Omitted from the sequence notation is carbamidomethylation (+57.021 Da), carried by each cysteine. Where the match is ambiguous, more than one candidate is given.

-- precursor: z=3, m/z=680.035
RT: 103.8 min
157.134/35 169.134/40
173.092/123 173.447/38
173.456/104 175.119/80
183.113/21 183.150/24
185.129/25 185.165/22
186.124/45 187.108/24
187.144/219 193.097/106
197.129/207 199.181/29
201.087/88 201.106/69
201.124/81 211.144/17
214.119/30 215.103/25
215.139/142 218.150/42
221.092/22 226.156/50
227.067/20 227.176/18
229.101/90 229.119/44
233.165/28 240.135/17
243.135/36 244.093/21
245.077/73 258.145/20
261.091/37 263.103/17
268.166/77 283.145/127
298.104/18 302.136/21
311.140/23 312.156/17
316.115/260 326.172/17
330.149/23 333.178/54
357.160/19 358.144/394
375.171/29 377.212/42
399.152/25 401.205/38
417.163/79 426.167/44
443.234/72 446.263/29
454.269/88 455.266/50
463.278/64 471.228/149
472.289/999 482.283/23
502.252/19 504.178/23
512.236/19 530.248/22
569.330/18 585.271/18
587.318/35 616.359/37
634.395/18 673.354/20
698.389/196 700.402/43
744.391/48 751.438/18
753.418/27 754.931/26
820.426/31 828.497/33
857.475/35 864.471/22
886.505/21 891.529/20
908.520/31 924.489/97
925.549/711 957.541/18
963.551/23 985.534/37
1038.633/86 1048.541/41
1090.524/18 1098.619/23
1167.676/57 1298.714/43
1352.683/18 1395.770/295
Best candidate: LTAEDIPMEIPKLDPSIR - 0.99
Elemental formula: C90H152N22O29S | Backbone bonds with an ion: 12 of 17 | Protein's organism: Fusobacterium nucleatum | Precursor neutral mass: 2037.083 Da | Order not fixed by the main ion series: L1-T2, A3-D5, P15-I17
Labelled peaks: 175.119 = y1+ | 472.289 = y4+ | 587.318 = y5+ | 700.402 = y6+ | 828.497 = y7+ | 925.549 = y8+ | 463.278 = y8++ | 1038.633 = y9+ | 1167.676 = y10+ | 1298.714 = y11+ | 1395.770 = y12+ | 698.389 = y12++ | 754.931 = y13++ | 215.139 = b2+ | 530.248 = b5+ | 455.266 = y4-NH3+ | 908.520 = y8-NH3+ | 197.129 = b2-H2O+ | 268.166 = b3-H2O+ | 512.236 = b5-H2O+ | 187.144 = a2+ | 502.252 = a5+ | 173.092 = int TA | 183.113 = int SI-H2O | 183.150 = int IP-CO | 201.087 = int AE | 201.106 = int PM-CO | 201.124 = int SI | 211.144 = int IP | 226.156 = int PK | 227.067 = int ED-H2O | 229.101 = int PM | 229.119 = int DI | 243.135 = int EI | 245.077 = int ED | 261.091 = int ME | 298.104 = int AED-H2O | 302.136 = int TAE | 316.115 = int AED | 326.172 = int DIP | 358.144 = int PME | 417.163 = int TAED | 454.269 = int PKLD | 471.228 = int IPME

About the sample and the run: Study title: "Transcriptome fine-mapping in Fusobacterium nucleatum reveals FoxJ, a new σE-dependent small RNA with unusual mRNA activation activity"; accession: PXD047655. Material from Fusobacterium nucleatum subsp. nucleatum ATCC 23726 was analysed. The sample: strain: ATCC 23726; material: cells; genome: NZ_CP028109.1. Protease: trypsin. Spectra were recorded on Orbitrap Fusion using HCD fragmentation.